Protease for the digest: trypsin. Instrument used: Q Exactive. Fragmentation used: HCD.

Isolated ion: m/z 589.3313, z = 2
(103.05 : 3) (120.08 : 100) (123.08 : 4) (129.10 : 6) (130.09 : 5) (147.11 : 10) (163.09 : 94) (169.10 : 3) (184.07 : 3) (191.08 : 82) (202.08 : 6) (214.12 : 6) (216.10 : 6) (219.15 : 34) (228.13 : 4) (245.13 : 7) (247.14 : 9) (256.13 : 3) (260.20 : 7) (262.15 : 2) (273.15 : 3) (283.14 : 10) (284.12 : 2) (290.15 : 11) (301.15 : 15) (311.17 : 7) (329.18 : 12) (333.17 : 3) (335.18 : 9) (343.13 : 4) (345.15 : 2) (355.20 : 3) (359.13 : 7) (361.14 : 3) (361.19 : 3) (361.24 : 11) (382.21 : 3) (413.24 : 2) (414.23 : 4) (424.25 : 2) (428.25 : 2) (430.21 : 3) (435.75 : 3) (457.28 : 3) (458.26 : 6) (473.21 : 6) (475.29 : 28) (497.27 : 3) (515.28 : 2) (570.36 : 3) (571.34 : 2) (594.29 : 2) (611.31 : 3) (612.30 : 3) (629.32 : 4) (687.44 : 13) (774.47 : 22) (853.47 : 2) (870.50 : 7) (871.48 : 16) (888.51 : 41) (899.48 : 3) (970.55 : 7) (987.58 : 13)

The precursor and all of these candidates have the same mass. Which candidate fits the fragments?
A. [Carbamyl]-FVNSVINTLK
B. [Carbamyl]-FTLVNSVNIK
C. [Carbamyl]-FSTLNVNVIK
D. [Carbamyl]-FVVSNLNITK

Answer: A
Matched fragment ions of the b and y series: 10 for A, 4 for B, 4 for C and 7 for D.

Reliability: 90%
Assigned peaks: y1 +K 147.11, y2 +L 260.20, y3 +T 361.24, y4 +N 475.29, y6 +VI 687.44, y7 +S 774.47, y8 +N 888.51, y9 +V 987.58, b1 +[Carbamyl]-F 191.08, b2 +V 290.15, y1-H2O 129.10, y1-NH3 130.09, y4-H2O 457.28, y4-NH3 458.26, y5-H2O 570.36, y5-NH3 571.34, y8-H2O 870.50, y8-NH3 871.48, y8-H2O++ 435.75, y9-NH3 970.55, b4-H2O 473.21, a1 163.09, a2 262.15, int. NS-H2O 184.07, int. NS 202.08, int. VN 214.12, int. NT 216.10, int. IN 228.13, int. VNS-H2O 283.14, int. VNS 301.15, int. INT-H2O 311.17, int. INT 329.18, int. NSVI 414.23, int. VINT 428.25, immonium F 120.08